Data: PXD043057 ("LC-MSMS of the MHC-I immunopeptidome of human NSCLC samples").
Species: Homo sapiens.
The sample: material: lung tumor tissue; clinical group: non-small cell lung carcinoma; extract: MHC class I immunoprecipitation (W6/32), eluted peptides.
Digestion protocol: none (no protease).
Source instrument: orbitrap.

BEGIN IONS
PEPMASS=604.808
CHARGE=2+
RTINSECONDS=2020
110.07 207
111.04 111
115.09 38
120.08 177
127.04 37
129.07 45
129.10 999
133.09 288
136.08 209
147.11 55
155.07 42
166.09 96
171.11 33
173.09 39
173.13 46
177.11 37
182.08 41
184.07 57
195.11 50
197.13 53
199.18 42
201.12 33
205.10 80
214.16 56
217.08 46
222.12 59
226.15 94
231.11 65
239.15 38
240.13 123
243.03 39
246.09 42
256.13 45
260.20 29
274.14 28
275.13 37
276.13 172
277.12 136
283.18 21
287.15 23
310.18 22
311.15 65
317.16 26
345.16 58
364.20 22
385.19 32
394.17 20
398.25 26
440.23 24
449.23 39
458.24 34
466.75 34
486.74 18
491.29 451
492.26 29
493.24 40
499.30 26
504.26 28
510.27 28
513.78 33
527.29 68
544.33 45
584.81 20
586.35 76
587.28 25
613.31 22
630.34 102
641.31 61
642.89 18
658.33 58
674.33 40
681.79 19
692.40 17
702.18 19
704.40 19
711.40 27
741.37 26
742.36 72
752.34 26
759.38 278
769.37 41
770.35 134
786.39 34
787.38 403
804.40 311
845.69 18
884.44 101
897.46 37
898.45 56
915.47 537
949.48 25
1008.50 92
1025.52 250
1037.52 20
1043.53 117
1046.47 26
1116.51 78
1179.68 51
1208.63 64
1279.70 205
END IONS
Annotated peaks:
120.08  imm. F
166.09  y1
214.16  a2
276.13  y2-H2O
277.12  y2-NH3
385.19  b6-H2O^2+
398.25  b3
449.23  b7-H2O^2+
458.24  b7^2+
499.30  a4
510.27  b4-NH3
527.29  b4
630.34  a5
641.31  b5-NH3
658.33  b5
759.38  a6
769.37  b6-H2O
770.35  b6-NH3
787.38  b6
897.46  b7-H2O
898.45  b7-NH3
915.47  b7
1025.52  b8-H2O
1043.53  b8
First choice: QIREMEKQF (high, 99%)
Chemical formula: C52H85N15O16S; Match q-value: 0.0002; Observed mass: 1207.601 Da